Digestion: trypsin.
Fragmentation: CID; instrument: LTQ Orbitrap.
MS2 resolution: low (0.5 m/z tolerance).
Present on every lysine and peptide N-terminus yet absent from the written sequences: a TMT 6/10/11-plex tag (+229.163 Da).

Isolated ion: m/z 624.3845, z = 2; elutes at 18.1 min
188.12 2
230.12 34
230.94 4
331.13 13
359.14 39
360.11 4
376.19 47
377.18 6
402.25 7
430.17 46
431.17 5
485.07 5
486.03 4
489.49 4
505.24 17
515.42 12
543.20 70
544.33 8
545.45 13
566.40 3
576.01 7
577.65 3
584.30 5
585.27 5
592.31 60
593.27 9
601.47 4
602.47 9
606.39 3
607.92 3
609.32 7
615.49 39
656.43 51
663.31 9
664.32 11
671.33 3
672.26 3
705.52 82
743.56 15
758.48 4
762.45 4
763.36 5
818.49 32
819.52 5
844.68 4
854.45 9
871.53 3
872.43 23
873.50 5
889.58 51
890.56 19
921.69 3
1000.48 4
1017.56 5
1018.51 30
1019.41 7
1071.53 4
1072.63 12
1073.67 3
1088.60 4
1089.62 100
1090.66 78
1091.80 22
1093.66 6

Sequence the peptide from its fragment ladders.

The precursor at m/z 624.3845, charge 2+, has a neutral mass of 1246.754 Da.

The y series goes from the C-terminus, and its starting value is water plus a proton (19.018):
y1 376.19: +357.17 = K(+229.16)
y2 505.24: +129.05 = E
y3 592.31: +87.07 = S
y4 705.52: +113.21 = L/I
y5 818.49: +112.97 = L/I
y6 889.58: +71.09 = A
The whole peptide (MH+) lies 358.18 above the last y ion, matching E with the terminal +229.16

b series from the N-terminal end, starting value H+ (1.007):
b1 359.14: +358.13 = E with the terminal +229.16
b2 430.17: +71.03 = A
b3 543.20: +113.03 = L/I
b4 656.43: +113.23 = L/I
b5 743.56: +87.13 = S
b6 872.43: +128.87 = E
Last b ion to whole peptide (MH+, less water): 357.32 = K(+229.16)

The matched peptide is EAIISEK, calculated mass 1246.754 Da. Note that the steps do not separate L from I.

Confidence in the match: 99%
Ion assignments:
  376.19 y1 +K
  505.24 y2 +E
  592.31 y3 +S
  705.52 y4 +I
  818.49 y5 +I
  889.58 y6 +A
  359.14 b1 +E
  430.17 b2 +A
  543.20 b3 +I
  656.43 b4 +I
  743.56 b5 +S
  872.43 b6 +E
  871.53 y6-H2O
  854.45 b6-H2O
  331.13 a1
  402.25 a2
  515.42 a3
  615.49 p-H2O++
  360.11 b1 isotope
  377.18 y1 isotope
  431.17 b2 isotope
  544.33 b3 isotope
  593.27 y3 isotope
  819.52 y5 isotope
  873.50 b6 isotope
  890.56 y6 isotope